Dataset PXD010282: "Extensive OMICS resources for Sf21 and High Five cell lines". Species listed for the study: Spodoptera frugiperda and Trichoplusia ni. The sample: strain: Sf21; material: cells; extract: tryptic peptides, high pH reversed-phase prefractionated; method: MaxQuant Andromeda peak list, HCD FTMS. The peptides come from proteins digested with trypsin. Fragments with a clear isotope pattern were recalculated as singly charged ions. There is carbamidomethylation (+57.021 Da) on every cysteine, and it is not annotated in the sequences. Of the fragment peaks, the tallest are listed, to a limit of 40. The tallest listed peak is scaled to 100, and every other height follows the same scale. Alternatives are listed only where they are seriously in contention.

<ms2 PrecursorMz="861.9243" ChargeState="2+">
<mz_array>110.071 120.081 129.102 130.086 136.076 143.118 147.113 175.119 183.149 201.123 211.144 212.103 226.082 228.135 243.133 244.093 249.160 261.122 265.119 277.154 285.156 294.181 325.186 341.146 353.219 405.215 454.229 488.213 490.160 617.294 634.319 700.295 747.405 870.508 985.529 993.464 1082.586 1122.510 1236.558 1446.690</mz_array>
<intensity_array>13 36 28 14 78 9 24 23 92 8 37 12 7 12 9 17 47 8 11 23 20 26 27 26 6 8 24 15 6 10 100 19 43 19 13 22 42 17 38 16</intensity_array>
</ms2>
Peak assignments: 147.113 is y1 +K; 294.181 is y2 +F; 634.319 is y5 +PNE; 747.405 is y6 +L; 993.464 is y8 +MD; 1122.510 is y9 +E; 1236.558 is y10 +N; 1446.690 is y12 +PL; 277.154 is b2 +IY; 129.102 is y1-H2O; 130.086 is y1-NH3; 405.215 is y3-H2O; 617.294 is y5-NH3; 249.160 is a2; 183.149 is internal PL-CO; 211.144 is internal PL; 212.103 is internal PN; 226.082 is internal NE-H2O; 228.135 is internal LN; 244.093 is internal NE; 261.122 is internal YP; 325.186 is internal PLN; 341.146 is internal PNE; 454.229 is internal PLNE; 488.213 is internal LNEM; 490.160 is internal NEMD; 700.295 is internal PLNEMD; 120.081 is F immonium; 136.076 is Y immonium
Match: IYPLNEMDLPNEFK
Assignment confidence: 0.99
Molecular formula: C79H119N17O24S
Monoisotopic mass: 1721.8335 Da
Intensity explained: 83%
Bond coverage: 8 of 13
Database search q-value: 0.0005
Protein: Translation initiation factor eIF2B subunit alpha (LOC118269579, A0A2H1VK25)
Position in protein: 239-252
Observed mass: 1721.834 Da
Order taken from the database: I1-Y2, P3-L4, M7-D8, P10-E12